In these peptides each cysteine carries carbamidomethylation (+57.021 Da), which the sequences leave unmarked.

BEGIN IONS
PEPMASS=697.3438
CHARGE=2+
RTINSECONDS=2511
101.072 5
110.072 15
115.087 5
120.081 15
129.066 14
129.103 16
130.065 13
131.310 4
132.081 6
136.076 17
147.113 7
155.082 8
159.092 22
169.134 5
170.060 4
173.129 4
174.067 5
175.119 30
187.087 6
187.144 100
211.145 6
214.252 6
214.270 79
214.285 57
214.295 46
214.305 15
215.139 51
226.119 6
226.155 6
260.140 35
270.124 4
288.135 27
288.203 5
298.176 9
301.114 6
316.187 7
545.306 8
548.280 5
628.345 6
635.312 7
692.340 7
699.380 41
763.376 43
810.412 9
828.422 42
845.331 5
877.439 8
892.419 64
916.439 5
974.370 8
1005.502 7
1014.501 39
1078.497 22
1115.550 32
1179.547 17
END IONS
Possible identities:
  TLTWEAM[+15.9949]EQIR | 99%
PTMs: oxidation on M7
Precursor mass error: +1.6 ppm
Bonds covered: 8 of 10
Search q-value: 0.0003
Protein: Neugrin (NGRN, Q9NPE2)
Order not shown by the fragments: T1-L2, E8-Q9
Annotation: 175.119 is y1, 288.203 is y2, 545.306 is y4, 692.340 is y5, 763.376 is y6, 892.419 is y7, 1078.497 is y8, 1179.547 is y9, 215.139 is b2, 316.187 is b3, 628.345 is y5-CH4SO, 699.380 is y6-CH4SO, 828.422 is y7-CH4SO, 1014.501 is y8-CH4SO, 1115.550 is y9-CH4SO, 298.176 is b3-H2O, 187.144 is a2, 101.072 is Q immonium, 159.092 is W immonium

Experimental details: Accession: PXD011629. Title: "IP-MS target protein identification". Antibody cross-linked to CNBr-activated Sepharose 4B, pull-down from membrane or nuclear extracts; target band excised from Coomassie-stained SDS-PAGE, in-gel digested; LC-MS/MS on Q Exactive or LTQ Orbitrap Velos. The sample: material: SDS-PAGE gel band of immunoprecipitate; treatment: immunoprecipitation with monoclonal antibody; extract: antibody pull-down, in-gel digest. The peptides come from proteins digested with trypsin. Ions fragmented via HCD.